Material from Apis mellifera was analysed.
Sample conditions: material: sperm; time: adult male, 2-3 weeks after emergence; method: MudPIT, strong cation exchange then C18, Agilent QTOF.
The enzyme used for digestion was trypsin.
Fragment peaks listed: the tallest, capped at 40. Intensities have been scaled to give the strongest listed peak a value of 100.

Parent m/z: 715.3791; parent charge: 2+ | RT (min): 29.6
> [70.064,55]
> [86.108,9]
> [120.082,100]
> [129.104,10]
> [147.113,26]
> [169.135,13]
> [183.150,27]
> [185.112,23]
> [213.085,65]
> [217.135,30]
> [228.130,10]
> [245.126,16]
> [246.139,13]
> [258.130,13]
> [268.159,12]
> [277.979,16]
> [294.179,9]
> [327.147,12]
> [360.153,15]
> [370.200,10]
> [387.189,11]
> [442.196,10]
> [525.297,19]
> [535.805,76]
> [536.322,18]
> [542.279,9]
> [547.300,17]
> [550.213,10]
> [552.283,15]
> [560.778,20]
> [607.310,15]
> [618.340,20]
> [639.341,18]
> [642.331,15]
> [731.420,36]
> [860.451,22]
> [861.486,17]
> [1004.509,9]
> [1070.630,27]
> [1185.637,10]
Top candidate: FPDPLELATGLEK
Confidence: high, 99%
Other candidates: none in contention
Formula: C66H104N14O21
Error: -4.5 ppm
Backbone bonds with an ion: 7 of 12
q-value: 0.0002
Observed mass: 1428.744 Da
Termini: one end was not made by the enzyme
Peak labels: immonium P 70.064, immonium F 120.082, y1-H2O 129.104, y1 147.113, internal PD 213.085, a2 217.135, b2 245.126, b3 360.153, y10 2+ 535.805, y5 547.300, b5-H2O 552.283, y6 618.340, y7 731.420, y8 860.451, y10 1070.630, y11 1185.637